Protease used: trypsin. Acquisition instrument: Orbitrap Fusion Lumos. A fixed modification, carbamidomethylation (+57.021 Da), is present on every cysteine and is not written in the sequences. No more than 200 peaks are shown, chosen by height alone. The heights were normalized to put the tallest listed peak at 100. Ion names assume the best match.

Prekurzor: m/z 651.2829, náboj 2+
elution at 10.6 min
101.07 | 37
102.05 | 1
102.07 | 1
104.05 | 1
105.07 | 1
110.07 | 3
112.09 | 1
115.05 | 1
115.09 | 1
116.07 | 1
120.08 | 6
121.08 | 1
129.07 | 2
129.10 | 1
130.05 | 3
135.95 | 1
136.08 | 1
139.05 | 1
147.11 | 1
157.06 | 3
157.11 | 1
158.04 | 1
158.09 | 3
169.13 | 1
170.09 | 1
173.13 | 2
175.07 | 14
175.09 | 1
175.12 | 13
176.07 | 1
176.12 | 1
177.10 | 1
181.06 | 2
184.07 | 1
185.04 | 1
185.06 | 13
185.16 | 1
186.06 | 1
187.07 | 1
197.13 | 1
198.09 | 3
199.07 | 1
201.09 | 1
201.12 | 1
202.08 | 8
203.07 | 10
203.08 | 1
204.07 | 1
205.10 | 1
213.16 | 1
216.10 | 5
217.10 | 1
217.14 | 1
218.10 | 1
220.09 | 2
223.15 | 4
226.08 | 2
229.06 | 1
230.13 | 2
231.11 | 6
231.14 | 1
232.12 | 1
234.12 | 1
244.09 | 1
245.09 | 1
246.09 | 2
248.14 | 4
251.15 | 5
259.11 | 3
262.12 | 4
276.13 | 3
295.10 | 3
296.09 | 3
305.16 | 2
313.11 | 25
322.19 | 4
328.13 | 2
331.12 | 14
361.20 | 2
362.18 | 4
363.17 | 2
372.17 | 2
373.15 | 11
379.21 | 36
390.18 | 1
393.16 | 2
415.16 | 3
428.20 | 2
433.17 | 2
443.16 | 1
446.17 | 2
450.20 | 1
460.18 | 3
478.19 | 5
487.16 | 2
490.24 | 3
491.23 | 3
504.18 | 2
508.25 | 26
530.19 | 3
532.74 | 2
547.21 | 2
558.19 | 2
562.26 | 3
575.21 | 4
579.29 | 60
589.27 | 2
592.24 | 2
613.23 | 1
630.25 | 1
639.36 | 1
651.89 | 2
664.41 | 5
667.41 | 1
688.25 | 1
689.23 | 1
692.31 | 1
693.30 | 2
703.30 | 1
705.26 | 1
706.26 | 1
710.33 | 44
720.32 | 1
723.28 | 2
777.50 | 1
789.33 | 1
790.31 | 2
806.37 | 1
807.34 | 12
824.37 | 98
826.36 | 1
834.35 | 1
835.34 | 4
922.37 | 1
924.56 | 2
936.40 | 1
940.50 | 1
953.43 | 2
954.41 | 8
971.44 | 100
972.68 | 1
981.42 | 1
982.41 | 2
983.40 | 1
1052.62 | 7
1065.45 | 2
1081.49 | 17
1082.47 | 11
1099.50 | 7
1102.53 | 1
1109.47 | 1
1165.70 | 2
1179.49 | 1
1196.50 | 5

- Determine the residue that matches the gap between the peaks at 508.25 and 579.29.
  The step is 71.04; alanine (A) has residue mass 71.04 and matches it.

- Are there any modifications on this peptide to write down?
  No.

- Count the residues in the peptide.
  Number of residues: 11.

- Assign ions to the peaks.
  101.07 is Imm-Q, 102.05 is Imm-E, 102.07 is Imm-Q isotope, 104.05 is Imm-M, 112.09 is Imm-R-NH3, 120.08 is Imm-F, 121.08 is Imm-F isotope, 157.11 is y1-H2O, 158.09 is y1-NH3, 175.07 is a2, 175.09 is internal MA-CO, 175.12 is y1, 176.07 is a2 isotope, 176.12 is y1 isotope, 177.10 is internal GF-CO, 185.06 is b2-H2O, 186.06 is b2-H2O isotope, 187.07 is internal EG, 198.09 is internal SQ-H2O, 201.09 is internal AE, 203.07 is b2, 203.08 is internal MA, 204.07 is b2 isotope, 205.10 is internal GF, 216.10 is internal SQ, 218.10 is internal NM-CO, 234.12 is internal FN-CO, 246.09 is internal NM, 248.14 is internal QF-CO, 262.12 is internal FN, 276.13 is internal QF, 305.16 is y2-NH3, 313.11 is b3-H2O, 322.19 is y2, 331.12 is b3, 361.20 is y3-H2O, 362.18 is y3-NH3, 363.17 is internal SQF, 379.21 is y3, 390.18 is internal QFN, 393.16 is internal FNM, 450.20 is a4, 460.18 is b4-H2O, 478.19 is b4, 490.24 is y4-H2O, 491.23 is y4-NH3, 508.25 is y4, 562.26 is y5-NH3, 575.21 is b5-NH3, 579.29 is y5, 592.24 is b5, 693.30 is y6-NH3, 705.26 is b6-H2O, 710.33 is y6, 723.28 is b6, 806.37 is y7-H2O, 807.34 is y7-NH3, 824.37 is y7, 953.43 is y8-H2O, 954.41 is y8-NH3, 971.44 is y8, 1081.49 is y9-H2O, 1082.47 is y9-NH3, 1099.50 is y9

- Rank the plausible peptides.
  DSQFNMAEGFR
Reliability: secure, 99%

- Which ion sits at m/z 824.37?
  The peak at m/z 824.37 belongs to y7, i.e. the last 7 residues (NMAEGFR), charge 1+.